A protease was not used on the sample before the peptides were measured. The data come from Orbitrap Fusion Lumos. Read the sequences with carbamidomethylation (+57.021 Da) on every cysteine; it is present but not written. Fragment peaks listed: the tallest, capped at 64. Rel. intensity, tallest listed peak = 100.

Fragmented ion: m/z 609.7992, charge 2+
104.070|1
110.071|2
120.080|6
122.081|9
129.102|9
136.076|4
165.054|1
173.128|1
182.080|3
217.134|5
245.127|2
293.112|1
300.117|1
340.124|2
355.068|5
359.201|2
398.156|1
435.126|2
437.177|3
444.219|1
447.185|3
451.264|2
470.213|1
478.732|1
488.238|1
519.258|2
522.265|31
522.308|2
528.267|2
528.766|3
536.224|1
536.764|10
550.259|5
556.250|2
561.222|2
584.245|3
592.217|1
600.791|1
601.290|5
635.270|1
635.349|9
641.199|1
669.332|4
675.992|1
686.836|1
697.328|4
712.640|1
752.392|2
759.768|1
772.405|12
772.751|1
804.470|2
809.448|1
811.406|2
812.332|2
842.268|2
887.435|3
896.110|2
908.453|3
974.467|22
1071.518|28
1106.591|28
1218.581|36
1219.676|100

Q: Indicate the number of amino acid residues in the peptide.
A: The peptide has 10 residues.

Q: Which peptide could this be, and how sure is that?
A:
1. FPSDHIPSRY (high)

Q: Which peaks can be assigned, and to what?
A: 110.071 is H immonium | 120.080 is F immonium | 136.076 is Y immonium | 182.080 is y1 | 217.134 is a2 | 245.127 is b2 | 300.117 is internal-PSD | 340.124 is internal-SDH | 437.177 is internal-PSDH | 444.219 is y7^2 | 447.185 is b4 | 478.732 is y8-18^2 | 519.258 is b9^2 | 522.265 is y4 | 550.259 is internal-PSDHI | 556.250 is a5 | 584.245 is b5 | 600.791 is precursor-18^2 | 601.290 is precursor-17^2 | 635.349 is y5 | 669.332 is a6 | 697.328 is b6 | 772.405 is y6 | 887.435 is y7 | 974.467 is y8 | 1071.518 is y9 | 1218.581 is precursor

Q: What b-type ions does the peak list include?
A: b2, b4, b5, b6 and b9.

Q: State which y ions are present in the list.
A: y1, y4, y5, y6, y7, y8 and y9.

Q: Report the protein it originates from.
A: Proteasome adapter and scaffold protein ECM29 (ECPAS, Q5VYK3, Homo sapiens), residues 508 to 517.

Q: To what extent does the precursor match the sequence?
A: m/z (calc) = 609.7987; error = +0.8 ppm.